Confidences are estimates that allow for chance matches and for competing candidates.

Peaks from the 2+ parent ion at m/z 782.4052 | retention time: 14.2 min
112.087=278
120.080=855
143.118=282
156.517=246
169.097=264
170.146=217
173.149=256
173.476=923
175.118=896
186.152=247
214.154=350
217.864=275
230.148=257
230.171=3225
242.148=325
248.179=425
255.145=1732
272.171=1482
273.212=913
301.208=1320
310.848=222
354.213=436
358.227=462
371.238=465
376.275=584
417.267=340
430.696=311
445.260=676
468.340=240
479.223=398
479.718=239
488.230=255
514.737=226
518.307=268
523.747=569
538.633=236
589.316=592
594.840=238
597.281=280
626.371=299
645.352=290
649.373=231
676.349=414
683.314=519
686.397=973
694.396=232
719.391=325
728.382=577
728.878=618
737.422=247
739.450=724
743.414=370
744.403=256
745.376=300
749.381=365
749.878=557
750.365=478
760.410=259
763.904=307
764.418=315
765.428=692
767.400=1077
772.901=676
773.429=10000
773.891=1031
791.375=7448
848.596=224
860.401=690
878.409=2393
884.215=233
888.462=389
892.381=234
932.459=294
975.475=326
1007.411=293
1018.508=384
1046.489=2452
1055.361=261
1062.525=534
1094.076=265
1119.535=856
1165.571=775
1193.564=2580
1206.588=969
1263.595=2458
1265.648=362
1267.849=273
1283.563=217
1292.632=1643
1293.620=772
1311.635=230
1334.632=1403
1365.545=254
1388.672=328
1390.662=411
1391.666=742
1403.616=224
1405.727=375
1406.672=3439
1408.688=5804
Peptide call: (tmt)-AGSGSSDSPAFVPR [99%]
Theoretical neutral mass: 1562.7892 Da
Intensity explained: 59%
Backbone bonds with an ion: 13 of 13
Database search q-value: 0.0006
Observed mass: 1562.796 Da
Termini: one end was not made by the enzyme
Peak assignments: 175.118: y1+, 272.171: y2+, 371.238: y3+, 518.307: y4+, 686.397: y6+, 773.429: y7+, 888.462: y8+, 1062.525: y10+, 1119.535: y11+, 1206.588: y12+, 1263.595: y13+, 301.208: b1+, 358.227: b2+, 445.260: b3+, 589.316: b5+, 676.349: b6+, 791.375: b7+, 878.409: b8+, 975.475: b9+, 1046.489: b10+, 1193.564: b11+, 1292.632: b12+, 255.145: y2-NH3+, 354.213: y3-NH3+, 860.401: b8-H2O+, 273.212: a1+, 417.267: a3+, 1165.571: a11+, 773.891: p-NH3++, 169.097: internal PA, 112.087: Imm-R-NH3, 120.080: Imm-F, 230.171: cleaved tag

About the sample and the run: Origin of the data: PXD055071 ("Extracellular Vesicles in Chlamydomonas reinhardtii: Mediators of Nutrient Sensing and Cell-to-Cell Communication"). The sample material stems from Chlamydomonas reinhardtii. Experimental condition: material: extracellular vesicles from culture medium. Protease for the digest: trypsin. The instrument in this experiment was Orbitrap Fusion; ions were fragmented by HCD.